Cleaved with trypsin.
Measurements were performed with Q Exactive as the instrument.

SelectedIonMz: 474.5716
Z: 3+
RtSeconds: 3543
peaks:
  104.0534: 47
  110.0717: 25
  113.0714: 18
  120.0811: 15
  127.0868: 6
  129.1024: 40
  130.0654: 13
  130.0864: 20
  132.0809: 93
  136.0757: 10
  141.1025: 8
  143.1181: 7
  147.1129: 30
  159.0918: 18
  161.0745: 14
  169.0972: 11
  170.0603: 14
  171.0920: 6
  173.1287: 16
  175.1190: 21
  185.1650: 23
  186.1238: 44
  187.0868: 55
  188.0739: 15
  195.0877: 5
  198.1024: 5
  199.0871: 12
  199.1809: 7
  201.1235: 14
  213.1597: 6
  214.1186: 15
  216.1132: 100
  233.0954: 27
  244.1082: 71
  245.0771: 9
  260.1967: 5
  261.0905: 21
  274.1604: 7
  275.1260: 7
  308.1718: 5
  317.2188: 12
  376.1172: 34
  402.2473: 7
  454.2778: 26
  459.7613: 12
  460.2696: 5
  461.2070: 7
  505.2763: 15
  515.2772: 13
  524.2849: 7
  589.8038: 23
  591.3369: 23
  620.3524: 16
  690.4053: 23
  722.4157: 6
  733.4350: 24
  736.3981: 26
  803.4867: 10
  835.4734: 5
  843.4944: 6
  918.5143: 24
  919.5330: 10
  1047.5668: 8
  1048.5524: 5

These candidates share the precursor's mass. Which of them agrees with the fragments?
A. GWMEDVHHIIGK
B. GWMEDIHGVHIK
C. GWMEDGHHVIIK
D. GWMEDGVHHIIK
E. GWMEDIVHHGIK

The answer is E, GWMEDIVHHGIK.

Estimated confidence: secure
Explained peaks: 104.0534 (Imm-M), 110.0717 (Imm-H), 129.1024 (y1-H2O), 130.0864 (y1-NH3), 147.1129 (y1), 159.0918 (Imm-W), 185.1650 (IV-CO internal), 195.0877 (HG internal), 213.1597 (IV internal), 216.1132 (a2), 233.0954 (ME-CO internal), 244.1082 (b2), 245.0771 (ED internal), 260.1967 (y2), 261.0905 (ME internal), 275.1260 (HH internal), 308.1718 (HGI internal), 317.2188 (y3), 376.1172 (MED internal), 402.2473 (y7++), 454.2778 (y4), 459.7613 (y8++), 515.2772 (y9-H2O++), 524.2849 (y9++), 589.8038 (y10++), 591.3369 (y5), 690.4053 (y6), 803.4867 (y7), 918.5143 (y8), 1047.5668 (y9)